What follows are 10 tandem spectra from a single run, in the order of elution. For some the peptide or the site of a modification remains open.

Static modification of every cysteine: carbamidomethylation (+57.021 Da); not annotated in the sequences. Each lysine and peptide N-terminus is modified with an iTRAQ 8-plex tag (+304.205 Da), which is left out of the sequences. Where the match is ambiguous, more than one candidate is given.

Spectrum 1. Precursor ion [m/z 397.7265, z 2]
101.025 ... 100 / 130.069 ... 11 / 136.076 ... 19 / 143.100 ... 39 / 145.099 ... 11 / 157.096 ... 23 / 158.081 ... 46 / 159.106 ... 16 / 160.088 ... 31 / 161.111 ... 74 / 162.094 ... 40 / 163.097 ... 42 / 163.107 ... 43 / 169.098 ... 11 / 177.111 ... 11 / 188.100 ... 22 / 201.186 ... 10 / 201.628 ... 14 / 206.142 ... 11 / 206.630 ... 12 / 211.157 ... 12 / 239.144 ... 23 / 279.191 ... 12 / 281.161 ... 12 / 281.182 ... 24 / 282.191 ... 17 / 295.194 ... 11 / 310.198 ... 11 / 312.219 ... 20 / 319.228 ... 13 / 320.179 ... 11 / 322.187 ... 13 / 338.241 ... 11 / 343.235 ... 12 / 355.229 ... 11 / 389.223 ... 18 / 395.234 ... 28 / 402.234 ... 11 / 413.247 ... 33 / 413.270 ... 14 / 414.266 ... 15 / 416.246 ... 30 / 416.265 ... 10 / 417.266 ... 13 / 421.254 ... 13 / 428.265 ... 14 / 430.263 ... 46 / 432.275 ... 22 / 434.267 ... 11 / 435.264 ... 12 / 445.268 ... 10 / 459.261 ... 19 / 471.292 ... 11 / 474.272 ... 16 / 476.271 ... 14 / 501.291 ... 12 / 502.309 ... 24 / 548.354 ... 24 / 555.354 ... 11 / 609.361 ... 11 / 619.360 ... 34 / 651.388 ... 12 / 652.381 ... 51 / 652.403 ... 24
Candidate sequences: unidentified

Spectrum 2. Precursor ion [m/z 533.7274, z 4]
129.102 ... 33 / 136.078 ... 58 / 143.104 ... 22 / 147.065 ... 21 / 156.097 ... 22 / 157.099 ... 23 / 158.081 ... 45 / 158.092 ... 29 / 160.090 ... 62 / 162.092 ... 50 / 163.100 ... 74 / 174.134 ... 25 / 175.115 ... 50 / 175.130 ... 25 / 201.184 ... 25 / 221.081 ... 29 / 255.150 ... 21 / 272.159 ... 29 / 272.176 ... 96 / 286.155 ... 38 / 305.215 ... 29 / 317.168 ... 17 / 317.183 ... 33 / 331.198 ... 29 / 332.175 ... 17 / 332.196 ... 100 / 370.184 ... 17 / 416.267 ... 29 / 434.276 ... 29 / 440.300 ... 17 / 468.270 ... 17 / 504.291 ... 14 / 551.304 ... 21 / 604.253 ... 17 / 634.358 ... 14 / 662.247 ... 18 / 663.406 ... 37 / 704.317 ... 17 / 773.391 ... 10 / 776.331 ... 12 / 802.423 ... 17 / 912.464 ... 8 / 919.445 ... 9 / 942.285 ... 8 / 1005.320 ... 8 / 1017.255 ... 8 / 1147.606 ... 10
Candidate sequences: none found

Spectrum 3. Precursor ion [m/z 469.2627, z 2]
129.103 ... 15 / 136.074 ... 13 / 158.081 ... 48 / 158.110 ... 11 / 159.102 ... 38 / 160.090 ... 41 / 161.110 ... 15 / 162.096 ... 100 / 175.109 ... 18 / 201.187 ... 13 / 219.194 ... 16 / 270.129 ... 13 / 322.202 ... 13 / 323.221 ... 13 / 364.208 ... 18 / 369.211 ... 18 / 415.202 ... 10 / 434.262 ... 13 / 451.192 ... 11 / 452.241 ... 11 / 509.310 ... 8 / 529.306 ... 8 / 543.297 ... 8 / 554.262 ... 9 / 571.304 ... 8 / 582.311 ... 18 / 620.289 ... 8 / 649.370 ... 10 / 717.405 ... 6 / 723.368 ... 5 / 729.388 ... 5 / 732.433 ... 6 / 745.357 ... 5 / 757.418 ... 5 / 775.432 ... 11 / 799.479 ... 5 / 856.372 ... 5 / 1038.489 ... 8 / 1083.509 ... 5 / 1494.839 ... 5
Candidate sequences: unassigned

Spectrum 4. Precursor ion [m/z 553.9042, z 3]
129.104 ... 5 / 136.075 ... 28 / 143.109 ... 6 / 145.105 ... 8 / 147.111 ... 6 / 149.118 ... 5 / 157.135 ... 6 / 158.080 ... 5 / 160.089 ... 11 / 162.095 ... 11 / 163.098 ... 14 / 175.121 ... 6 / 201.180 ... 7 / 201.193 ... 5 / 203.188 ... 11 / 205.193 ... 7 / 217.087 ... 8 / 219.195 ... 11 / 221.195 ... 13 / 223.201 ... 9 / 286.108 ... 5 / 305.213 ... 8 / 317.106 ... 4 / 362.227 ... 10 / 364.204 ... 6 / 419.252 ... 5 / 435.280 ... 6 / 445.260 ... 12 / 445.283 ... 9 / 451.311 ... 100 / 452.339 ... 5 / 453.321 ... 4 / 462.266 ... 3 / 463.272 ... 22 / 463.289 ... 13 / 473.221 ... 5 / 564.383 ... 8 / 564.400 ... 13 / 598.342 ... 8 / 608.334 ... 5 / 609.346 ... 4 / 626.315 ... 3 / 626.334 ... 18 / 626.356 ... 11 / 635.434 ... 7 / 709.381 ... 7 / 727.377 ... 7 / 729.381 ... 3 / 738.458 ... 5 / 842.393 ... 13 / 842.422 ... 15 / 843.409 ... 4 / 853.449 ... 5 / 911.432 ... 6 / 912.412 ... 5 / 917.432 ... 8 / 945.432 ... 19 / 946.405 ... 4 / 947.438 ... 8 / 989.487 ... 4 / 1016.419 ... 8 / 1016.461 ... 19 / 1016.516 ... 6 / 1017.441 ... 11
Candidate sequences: unknown

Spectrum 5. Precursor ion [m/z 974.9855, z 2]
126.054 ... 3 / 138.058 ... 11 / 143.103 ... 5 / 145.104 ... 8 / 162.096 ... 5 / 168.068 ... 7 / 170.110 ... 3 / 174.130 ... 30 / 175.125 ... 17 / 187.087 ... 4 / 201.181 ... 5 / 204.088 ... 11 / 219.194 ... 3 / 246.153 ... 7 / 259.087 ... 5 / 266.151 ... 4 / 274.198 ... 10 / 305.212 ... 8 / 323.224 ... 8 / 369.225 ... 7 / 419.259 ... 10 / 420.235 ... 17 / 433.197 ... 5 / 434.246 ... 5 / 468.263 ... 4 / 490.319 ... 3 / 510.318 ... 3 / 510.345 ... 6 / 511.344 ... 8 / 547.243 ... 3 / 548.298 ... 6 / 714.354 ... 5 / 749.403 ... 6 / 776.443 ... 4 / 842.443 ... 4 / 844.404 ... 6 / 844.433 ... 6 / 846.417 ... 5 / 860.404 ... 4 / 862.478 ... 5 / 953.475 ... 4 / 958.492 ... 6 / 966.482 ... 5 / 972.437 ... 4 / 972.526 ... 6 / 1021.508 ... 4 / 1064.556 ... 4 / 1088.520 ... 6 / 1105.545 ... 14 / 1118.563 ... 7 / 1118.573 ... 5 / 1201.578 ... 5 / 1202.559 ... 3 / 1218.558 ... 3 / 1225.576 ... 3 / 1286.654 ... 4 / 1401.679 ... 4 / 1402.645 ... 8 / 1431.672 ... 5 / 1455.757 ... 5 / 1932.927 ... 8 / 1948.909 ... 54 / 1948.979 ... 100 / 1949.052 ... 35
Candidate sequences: no peptide assigned

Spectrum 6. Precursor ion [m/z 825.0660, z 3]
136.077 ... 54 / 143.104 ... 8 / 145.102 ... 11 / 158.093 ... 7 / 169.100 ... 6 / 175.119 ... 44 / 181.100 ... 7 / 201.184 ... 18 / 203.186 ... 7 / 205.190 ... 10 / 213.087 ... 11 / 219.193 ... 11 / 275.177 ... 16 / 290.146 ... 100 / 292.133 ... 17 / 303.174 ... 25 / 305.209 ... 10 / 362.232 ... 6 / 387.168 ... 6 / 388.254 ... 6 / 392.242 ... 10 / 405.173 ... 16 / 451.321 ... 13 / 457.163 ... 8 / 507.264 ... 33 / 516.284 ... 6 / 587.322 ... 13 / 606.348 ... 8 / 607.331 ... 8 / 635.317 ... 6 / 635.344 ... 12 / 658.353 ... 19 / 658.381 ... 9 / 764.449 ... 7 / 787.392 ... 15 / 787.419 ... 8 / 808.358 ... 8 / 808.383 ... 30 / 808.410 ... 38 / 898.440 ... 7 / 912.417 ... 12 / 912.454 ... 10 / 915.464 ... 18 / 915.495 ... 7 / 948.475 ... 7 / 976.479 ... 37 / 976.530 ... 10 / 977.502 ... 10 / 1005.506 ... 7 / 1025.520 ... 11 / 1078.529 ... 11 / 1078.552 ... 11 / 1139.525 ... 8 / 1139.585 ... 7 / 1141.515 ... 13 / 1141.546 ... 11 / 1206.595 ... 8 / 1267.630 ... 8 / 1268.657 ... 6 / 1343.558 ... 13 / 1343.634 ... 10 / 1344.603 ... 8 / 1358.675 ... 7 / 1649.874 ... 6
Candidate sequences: {"TYDSYLGDDYVRAM(ox)TNLR": "40%", "none of these": "60%"}
Peak labels: 136.077 Imm-Y | 158.093 y1-NH3+ | 175.119 y1+ | 912.454 b13++ | 976.530 y8+ | 1139.585 y9+ | 1141.546 b17-NH3++

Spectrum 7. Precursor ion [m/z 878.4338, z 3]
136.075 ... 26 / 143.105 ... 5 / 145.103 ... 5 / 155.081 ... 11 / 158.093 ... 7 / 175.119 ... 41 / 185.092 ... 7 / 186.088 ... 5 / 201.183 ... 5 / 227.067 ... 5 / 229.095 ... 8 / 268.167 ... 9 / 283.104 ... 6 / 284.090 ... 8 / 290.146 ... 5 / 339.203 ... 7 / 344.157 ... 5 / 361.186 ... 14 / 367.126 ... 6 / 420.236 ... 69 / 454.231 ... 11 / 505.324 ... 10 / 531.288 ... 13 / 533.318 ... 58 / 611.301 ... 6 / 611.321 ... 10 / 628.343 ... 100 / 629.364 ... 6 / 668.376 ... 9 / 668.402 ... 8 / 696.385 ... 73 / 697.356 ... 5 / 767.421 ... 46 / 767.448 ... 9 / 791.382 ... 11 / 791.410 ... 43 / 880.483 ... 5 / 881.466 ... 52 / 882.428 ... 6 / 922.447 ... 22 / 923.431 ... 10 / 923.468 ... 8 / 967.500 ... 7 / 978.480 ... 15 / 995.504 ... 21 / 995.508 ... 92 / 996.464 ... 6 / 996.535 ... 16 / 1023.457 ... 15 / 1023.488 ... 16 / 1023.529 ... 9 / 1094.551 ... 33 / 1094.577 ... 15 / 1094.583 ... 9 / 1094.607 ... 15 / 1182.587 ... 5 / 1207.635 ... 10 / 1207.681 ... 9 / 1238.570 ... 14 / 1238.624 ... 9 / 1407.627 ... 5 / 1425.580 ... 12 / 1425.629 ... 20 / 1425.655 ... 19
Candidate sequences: unidentified

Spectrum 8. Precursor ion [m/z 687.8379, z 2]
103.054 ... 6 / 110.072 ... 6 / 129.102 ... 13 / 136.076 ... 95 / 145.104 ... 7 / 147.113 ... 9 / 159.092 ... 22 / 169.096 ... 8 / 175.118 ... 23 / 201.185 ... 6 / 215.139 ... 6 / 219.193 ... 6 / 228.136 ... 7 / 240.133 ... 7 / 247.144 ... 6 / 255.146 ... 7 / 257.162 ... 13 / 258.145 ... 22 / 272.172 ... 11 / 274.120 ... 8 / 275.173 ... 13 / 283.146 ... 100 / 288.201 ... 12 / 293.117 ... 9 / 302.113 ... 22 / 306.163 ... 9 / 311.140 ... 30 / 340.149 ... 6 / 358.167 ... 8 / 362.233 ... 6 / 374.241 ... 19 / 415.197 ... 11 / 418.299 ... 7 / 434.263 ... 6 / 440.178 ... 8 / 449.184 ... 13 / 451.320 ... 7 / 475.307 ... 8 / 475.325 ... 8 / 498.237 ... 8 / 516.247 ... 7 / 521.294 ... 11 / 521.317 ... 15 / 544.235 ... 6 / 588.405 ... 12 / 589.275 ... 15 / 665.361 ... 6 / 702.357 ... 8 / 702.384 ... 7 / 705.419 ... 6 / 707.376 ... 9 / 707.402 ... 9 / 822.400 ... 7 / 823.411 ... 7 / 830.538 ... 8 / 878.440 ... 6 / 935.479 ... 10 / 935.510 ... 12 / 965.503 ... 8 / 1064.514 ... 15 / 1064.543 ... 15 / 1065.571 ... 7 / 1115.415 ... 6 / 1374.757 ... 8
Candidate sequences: unknown

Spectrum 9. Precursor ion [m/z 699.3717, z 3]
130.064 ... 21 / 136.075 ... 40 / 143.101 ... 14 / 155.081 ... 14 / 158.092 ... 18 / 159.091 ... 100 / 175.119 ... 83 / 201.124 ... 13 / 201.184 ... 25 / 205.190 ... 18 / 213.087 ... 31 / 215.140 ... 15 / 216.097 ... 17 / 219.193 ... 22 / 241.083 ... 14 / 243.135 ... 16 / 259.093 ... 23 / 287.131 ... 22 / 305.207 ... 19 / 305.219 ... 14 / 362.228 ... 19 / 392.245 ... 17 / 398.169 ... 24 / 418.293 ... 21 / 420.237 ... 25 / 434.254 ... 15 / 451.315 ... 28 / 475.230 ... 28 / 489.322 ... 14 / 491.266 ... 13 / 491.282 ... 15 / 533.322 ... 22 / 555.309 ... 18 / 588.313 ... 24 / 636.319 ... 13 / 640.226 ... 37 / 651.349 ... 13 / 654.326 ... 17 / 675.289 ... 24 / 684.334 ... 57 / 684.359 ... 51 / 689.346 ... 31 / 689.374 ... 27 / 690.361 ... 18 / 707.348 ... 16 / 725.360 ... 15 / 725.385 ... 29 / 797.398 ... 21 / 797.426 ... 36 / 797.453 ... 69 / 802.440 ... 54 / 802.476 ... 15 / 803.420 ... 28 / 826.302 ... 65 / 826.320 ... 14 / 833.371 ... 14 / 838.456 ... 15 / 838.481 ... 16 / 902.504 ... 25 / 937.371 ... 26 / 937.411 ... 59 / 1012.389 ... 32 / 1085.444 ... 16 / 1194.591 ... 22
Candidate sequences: none found

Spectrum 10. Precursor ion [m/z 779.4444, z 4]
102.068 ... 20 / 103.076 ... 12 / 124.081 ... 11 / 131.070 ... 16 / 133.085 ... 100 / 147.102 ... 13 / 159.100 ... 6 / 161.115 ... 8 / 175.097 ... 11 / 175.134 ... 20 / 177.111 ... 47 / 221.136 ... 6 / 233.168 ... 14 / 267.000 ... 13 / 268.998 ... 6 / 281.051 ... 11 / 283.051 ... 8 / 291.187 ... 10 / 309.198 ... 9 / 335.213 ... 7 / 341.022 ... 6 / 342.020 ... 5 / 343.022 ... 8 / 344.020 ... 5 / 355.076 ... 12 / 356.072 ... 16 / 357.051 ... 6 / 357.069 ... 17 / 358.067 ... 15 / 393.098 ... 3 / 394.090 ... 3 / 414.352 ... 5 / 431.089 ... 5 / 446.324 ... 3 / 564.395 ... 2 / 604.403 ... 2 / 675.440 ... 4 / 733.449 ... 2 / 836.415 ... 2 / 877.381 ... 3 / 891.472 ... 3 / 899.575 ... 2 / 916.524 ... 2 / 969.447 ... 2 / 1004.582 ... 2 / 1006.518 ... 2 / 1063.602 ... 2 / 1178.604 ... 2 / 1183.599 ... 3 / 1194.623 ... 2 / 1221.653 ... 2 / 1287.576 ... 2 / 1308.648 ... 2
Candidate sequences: none found

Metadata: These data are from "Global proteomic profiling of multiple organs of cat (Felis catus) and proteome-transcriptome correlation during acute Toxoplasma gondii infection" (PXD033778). Biological source: Felis catus. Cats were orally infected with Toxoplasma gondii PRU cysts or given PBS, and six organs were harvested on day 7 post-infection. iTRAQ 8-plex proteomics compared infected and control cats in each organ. The sample was digested using trypsin. Run on TripleTOF 5600.